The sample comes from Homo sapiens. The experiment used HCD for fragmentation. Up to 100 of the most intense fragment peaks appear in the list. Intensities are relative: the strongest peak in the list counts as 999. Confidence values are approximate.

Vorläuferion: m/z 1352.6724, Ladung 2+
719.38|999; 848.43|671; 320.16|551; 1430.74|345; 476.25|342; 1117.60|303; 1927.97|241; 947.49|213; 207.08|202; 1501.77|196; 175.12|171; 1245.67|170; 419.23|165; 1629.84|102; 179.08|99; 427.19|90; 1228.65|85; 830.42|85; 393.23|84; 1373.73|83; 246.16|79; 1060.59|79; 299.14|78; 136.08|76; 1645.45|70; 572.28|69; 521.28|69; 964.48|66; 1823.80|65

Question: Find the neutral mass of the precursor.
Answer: Applying (m/z − 1.00728) × 2 yields 2703.330 Da.

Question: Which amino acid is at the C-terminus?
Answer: R, arginine.

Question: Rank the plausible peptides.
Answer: (carb)-YLVGVSDPNSQAGQQGLVEPTQFAR
Est. probability: 0.99

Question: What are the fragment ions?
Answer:
  136.08 immonium Y
  175.12 y1
  179.08 a1
  207.08 b1
  246.16 y2
  299.14 int PNS
  320.16 b2
  393.23 y3
  419.23 b3
  427.19 int PNSQ
  476.25 b4
  521.28 y4
  719.38 y6
  830.42 y7-H2O
  848.43 y7
  947.49 y8
  964.48 y18^2+
  1060.59 y9
  1117.60 y10
  1245.67 y11
  1373.73 y12
  1430.74 y13
  1501.77 y14
  1629.84 y15
  1927.97 y18

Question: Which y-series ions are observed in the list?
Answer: y1, y2, y3, y4, y6, y7, y8, y9, y10, y11, y12, y13, y14, y15 and y18.

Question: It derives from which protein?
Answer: Talin-1 (TLN1, Q9Y490), residues 1445 to 1469.

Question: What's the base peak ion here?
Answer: The annotation at m/z 719.38 is y6, which stands for the last 6 residues (PTQFAR), charge 1+.

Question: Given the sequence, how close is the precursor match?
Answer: Computed m/z 1352.6699, giving +1.8 ppm error.